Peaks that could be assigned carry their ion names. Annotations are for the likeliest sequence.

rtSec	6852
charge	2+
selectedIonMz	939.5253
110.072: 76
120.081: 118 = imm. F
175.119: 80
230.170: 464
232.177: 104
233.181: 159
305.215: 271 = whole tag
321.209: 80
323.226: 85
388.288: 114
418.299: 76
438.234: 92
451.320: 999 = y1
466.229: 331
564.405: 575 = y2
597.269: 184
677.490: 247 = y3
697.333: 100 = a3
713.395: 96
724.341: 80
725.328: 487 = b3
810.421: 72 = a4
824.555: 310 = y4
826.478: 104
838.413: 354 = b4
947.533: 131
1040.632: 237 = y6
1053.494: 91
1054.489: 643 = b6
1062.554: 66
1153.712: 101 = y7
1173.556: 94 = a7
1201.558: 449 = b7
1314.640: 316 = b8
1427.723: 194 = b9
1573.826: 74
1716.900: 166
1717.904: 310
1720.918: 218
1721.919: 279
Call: (tmtpro)-C(cam)MQ(deam)LTDFILK(tmtpro)
Confidence in the match: 0.40

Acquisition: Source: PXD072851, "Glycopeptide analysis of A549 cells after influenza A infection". Recorded for this sample: organism: Homo sapiens; influenza A virus; strain: A549; material: cells; fraction: F13. Enzyme used for proteolysis: trypsin. Precursors were fragmented using HCD.